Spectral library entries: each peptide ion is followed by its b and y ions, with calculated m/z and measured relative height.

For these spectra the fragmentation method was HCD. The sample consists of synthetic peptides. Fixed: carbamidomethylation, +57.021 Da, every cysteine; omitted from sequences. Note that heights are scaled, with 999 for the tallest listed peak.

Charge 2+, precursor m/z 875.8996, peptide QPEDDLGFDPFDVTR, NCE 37
175.12 <100> (y1), 276.17 <50> (y2), 355.16 <20> (b3), 375.24 <220> (y3), 490.26 <40> (y4),
637.33 <10> (y5), 734.38 <999> (y6), 849.41 <50> (y7), 996.48 <30> (y8), 1053.50 <140> (y9),
1166.58 <60> (y10), 1281.61 <20> (y11), 1396.64 <10> (y12), 1525.68 <10> (y13)

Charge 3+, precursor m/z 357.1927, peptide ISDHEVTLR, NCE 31
175.12 <320> (y1), 201.12 <30> (b2), 288.20 <80> (y2), 377.71 <999> (y6^2), 389.25 <280> (y3),
435.23 <190> (y7^2), 453.21 <20> (b4), 478.74 <509> (y8^2), 488.32 <599> (y4), 582.25 <20> (b5),
617.36 <769> (y5), 754.42 <110> (y6)

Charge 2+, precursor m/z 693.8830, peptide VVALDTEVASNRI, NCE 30
199.14 <999> (b2), 270.18 <959> (b3), 288.20 <40> (y2), 383.27 <90> (b4), 402.25 <80> (y3),
489.28 <320> (y4), 498.29 <90> (b5), 560.32 <609> (y5), 594.81 <20> (y11^2), 599.34 <40> (b6),
628.34 <20> (b12^2), 659.38 <529> (y6), 728.38 <70> (b7), 788.43 <330> (y7), 827.45 <40> (b8),
889.47 <609> (y8), 898.49 <20> (b9), 1004.50 <999> (y9), 1099.56 <30> (b11), 1117.58 <410> (y10),
1188.62 <909> (y11), 1287.69 <30> (y12)

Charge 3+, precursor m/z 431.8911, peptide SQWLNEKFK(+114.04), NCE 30
216.10 <999> (b2), 261.16 <190> (y1), 333.18 <30> (y4^2), 390.21 <20> (y5^2), 402.18 <120> (b3),
408.22 <280> (y2), 515.26 <40> (b4), 536.32 <190> (y3), 665.36 <330> (y4), 779.40 <519> (y5),
892.49 <200> (y6)

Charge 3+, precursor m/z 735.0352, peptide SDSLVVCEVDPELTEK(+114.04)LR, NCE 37
175.12 <120> (y1), 203.07 <280> (b2), 288.20 <60> (y2), 290.10 <260> (b3), 403.18 <150> (b4),
502.25 <110> (b5), 530.34 <160> (y3), 550.31 <100> (y8^2), 601.32 <20> (b6), 659.38 <160> (y4),
760.43 <410> (y5), 873.52 <300> (y6), 1002.56 <130> (y7), 1099.61 <999> (y8), 1214.64 <250> (y9),
1313.71 <90> (y10), 1442.75 <50> (y11), 1602.78 <20> (y12)

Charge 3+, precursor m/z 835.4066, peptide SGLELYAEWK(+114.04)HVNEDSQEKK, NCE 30
145.06 <40> (b2), 147.11 <50> (y1), 258.14 <310> (b3), 275.21 <110> (y2), 387.19 <330> (b4),
500.27 <150> (b5), 607.29 <60> (y10^2), 619.34 <170> (y5), 663.33 <70> (b6), 728.36 <120> (y11^2),
734.37 <100> (b7), 821.40 <250> (y12^2), 863.41 <70> (b8), 885.92 <220> (y13^2), 921.44 <699> (y14^2),
977.45 <200> (y8), 986.96 <60> (b16^2), 1002.97 <999> (y15^2), 1050.98 <110> (b17^2), 1059.52 <639> (y16^2),
1076.52 <100> (y9), 1115.51 <110> (b18^2), 1124.04 <280> (y17^2), 1213.58 <190> (y10), 1291.63 <30> (b10)

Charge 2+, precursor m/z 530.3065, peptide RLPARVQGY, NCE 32
182.08 <924> (y1), 239.10 <701> (y2), 297.70 <239> (b5^2), 347.23 <343> (b6^2), 367.16 <268> (y3),
411.26 <999> (b7^2), 439.77 <537> (b8^2), 466.23 <45> (y4), 594.38 <134> (b5), 693.45 <239> (b6),
821.51 <60> (b7), 903.50 <89> (y8)

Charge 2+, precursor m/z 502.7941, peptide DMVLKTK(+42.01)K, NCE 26
147.11 <110> (y1), 247.07 <849> (b2), 317.22 <60> (y2), 330.23 <60> (y5^2), 346.14 <480> (b3),
379.76 <569> (y6^2), 418.27 <260> (y3), 445.28 <480> (y7^2), 459.23 <60> (b4), 546.36 <480> (y4),
659.45 <999> (y5), 688.37 <20> (b6), 758.51 <589> (y6), 858.48 <60> (b7)

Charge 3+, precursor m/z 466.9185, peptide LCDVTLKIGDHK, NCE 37
147.11 <400> (y1), 274.12 <230> (b2), 284.17 <999> (y2), 349.20 <60> (y6^2), 389.15 <280> (b3),
399.20 <80> (y3), 456.22 <490> (y4), 488.22 <20> (b4), 505.80 <70> (y9^2), 563.32 <110> (y10^2),
569.30 <809> (y5), 589.27 <80> (b5), 643.33 <120> (y11^2), 697.40 <539> (y6), 810.48 <270> (y7),
830.44 <90> (b7), 911.53 <460> (y8), 1010.60 <110> (y9), 1125.63 <40> (y10)

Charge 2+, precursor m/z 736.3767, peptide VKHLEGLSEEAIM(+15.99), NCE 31
166.05 <999> (y1), 228.17 <40> (b2), 279.14 <490> (y2), 350.17 <90> (y3), 365.23 <20> (b3),
478.31 <70> (b4), 479.22 <20> (y4), 497.27 <30> (b9^2), 561.79 <200> (b10^2), 597.31 <410> (b11^2),
607.36 <90> (b5), 653.85 <90> (b12^2), 664.38 <20> (b6), 695.29 <20> (y6), 777.46 <130> (b7),
864.49 <50> (b8), 993.54 <60> (b9), 1122.58 <130> (b10), 1193.62 <350> (b11), 1244.58 <30> (y11),
1306.70 <190> (b12)

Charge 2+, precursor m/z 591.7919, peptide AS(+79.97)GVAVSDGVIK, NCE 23
147.11 <90> (y1), 239.04 <70> (b2), 260.20 <60> (y2), 296.06 <10> (b3), 394.73 <10> (y8^2),
395.13 <260> (b4), 416.29 <50> (y4), 466.17 <50> (b5), 531.31 <70> (y5), 565.24 <60> (b6),
618.35 <779> (y6), 717.41 <430> (y7), 788.45 <999> (y8), 887.52 <50> (y9), 944.54 <90> (y10),
1036.47 <30> (b11)